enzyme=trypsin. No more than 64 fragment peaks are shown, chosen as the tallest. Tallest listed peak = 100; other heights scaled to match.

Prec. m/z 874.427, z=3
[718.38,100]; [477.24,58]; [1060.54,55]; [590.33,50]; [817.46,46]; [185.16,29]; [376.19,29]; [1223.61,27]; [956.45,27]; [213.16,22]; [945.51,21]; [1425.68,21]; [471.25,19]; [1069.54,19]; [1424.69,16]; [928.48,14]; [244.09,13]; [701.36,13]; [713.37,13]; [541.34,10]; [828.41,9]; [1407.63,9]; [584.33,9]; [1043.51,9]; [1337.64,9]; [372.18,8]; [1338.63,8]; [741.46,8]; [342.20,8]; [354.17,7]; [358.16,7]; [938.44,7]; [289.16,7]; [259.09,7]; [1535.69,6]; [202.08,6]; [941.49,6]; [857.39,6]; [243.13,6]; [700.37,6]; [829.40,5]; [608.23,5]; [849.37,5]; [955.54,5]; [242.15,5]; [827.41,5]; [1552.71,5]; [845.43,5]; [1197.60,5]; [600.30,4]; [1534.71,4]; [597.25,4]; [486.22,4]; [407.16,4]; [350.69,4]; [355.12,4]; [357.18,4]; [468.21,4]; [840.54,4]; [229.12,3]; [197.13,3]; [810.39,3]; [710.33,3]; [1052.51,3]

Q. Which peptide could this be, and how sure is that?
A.
1) LVEELEDQLQSNYDQVQLTSNR | 0.99

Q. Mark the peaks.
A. 718.38 is y6, 477.24 is y4, 1060.54 is y9, 590.33 is y5, 817.46 is y7, 185.16 is a2, 376.19 is y3, 1223.61 is y10, 956.45 is b8, 213.16 is b2, 945.51 is y8, 1425.68 is y12 13C, 471.25 is b4, 1069.54 is b9, 1424.69 is y12, 928.48 is y8-NH3, 244.09 is int. DQ, 701.36 is y6-NH3, 713.37 is b6, 828.41 is b7, 1407.63 is y12-NH3, 584.33 is b5, 1043.51 is y9-NH3, 1337.64 is y11, 372.18 is int. EEL, 342.20 is b3, 354.17 is int. EEL-H2O, 358.16 is int. VEE, 938.44 is b8-H2O, 289.16 is y2, 259.09 is int. EE, 1535.69 is y13-NH3, 202.08 is int. SN, 243.13 is int. EL, 700.37 is y6-H2O, 242.15 is int. QL, 1552.71 is y13, 1197.60 is b10, 1534.71 is y13-H2O, 486.22 is int. LEDQ, 407.16 is int. YDQ, 350.69 is y6-H2O(2+), 357.18 is int. DQL, 229.12 is int. VE, 810.39 is b7-H2O, 1052.51 is b9-NH3